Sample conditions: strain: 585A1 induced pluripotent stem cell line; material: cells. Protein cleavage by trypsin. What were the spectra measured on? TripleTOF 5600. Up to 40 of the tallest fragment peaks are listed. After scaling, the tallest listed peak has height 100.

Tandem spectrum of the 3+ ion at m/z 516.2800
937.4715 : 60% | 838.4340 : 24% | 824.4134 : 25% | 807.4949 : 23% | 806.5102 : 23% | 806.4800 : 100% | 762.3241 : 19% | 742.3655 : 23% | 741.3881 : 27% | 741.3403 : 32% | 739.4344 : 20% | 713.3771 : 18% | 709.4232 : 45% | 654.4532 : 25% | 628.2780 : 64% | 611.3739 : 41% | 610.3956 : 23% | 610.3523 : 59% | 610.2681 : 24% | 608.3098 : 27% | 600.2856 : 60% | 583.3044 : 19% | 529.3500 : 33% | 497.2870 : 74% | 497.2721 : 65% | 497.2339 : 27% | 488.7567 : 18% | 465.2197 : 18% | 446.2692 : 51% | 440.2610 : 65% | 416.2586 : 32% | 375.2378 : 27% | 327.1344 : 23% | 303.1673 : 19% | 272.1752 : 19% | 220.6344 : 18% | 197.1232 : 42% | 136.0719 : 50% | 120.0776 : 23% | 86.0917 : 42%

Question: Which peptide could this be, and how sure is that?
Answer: MGIYYIPVLGPAPR
Confidence in the match: very high

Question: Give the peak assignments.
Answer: 220.63 -> y4 2+; 272.18 -> y2; 440.26 -> y4; 465.22 -> b4; 497.29 -> y5; 600.29 -> a5; 610.27 -> b5-H2O; 628.28 -> b5; 709.42 -> y7; 806.48 -> y8; 937.47 -> b8